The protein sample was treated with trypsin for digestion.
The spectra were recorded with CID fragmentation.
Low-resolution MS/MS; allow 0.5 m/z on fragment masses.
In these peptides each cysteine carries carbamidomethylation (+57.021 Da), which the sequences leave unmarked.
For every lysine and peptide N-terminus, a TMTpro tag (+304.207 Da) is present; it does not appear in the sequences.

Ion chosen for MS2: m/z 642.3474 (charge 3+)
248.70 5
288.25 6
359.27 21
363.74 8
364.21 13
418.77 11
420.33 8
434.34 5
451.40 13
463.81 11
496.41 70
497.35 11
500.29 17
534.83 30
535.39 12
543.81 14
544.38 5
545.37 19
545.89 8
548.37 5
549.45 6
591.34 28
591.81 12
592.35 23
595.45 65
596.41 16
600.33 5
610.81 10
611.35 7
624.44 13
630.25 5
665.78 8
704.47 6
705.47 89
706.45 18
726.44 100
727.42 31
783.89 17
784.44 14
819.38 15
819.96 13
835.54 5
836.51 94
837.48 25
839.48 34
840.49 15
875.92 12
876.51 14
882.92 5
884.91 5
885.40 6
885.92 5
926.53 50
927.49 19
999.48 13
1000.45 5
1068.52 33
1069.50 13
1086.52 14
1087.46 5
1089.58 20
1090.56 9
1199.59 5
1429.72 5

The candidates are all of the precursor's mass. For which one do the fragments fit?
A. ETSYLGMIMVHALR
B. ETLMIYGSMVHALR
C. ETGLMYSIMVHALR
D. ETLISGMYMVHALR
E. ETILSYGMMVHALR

Option C. Looking at matched b and y ions, we get 17 for A, 14 for B, 26 for C, 14 for D and 15 for E.

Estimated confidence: 0.99
Peak assignments:
| m/z | ion |
|---|---|
| 288.25 | y2 |
| 359.27 | y3 |
| 496.41 | y4 |
| 248.70 | y4(2+) |
| 595.45 | y5 |
| 726.44 | y6 |
| 363.74 | y6(2+) |
| 839.48 | y7 |
| 420.33 | y7(2+) |
| 926.53 | y8 |
| 463.81 | y8(2+) |
| 1089.58 | y9 |
| 545.37 | y9(2+) |
| 610.81 | y10(2+) |
| 434.34 | b1 |
| 535.39 | b2 |
| 705.47 | b4 |
| 836.51 | b5 |
| 418.77 | b5(2+) |
| 999.48 | b6 |
| 500.29 | b6(2+) |
| 1086.52 | b7 |
| 543.81 | b7(2+) |
| 1199.59 | b8 |
| 600.33 | b8(2+) |
| 665.78 | b9(2+) |
| 1429.72 | b10 |
| 783.89 | b11(2+) |
| 819.38 | b12(2+) |
| 875.92 | b13(2+) |
| 1068.52 | b7-H2O |
| 534.83 | b7-H2O(2+) |
| 591.34 | b8-H2O(2+) |
| 497.35 | y4 iso1 |
| 596.41 | y5 iso1 |
| 706.45 | b4 iso1 |
| 727.42 | y6 iso1 |
| 837.48 | b5 iso1 |
| 840.49 | y7 iso1 |
| 927.49 | y8 iso1 |
| 1000.45 | b6 iso1 |
| 1069.50 | b7-H2O iso1 |
| 1087.46 | b7 iso1 |
| 1090.56 | y9 iso1 |